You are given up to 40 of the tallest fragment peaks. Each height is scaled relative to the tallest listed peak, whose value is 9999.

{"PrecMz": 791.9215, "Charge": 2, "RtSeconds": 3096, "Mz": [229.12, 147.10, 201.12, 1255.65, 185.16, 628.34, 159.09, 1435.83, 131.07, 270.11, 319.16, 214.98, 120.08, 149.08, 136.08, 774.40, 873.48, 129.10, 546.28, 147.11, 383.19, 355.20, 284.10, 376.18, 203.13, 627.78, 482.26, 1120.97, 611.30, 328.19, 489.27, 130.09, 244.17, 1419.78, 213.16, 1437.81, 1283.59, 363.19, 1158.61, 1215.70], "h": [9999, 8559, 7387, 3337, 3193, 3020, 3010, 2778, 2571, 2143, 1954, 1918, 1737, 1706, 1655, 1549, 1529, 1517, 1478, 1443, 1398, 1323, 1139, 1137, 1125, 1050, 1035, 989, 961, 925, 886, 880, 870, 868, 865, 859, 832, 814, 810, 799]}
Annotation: 129.10 = y1-H2O; 130.09 = y1-NH3; 147.11 = y1; 185.16 = internal IV-CO; 201.12 = a2; 213.16 = internal IV; 229.12 = b2; 270.11 = internal PGD; 319.16 = y2; 328.19 = b3; 376.18 = y3; 383.19 = internal PGDI; 482.26 = b5; 546.28 = y5; 611.30 = internal PGDIVE; 628.34 = y12 2+; 774.40 = y7; 873.48 = y8; 1158.61 = y11; 1255.65 = y12
Possible peptides: {"DIVPGDIVEVAVGD[+57.0215]K": 0.55, "DIVPGDIVE[+57.0215]VAVGDK": 0.30}
Localization is not certain.

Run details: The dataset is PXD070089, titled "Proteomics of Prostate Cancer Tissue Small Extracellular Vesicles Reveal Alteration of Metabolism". The sample was sourced from Mus musculus. Recorded for this sample: material: prostate tissue small extracellular vesicles; extract: ultracentrifugation with iodixanol density cushion. Digested with trypsin. Instrument: Q Exactive HF, HCD.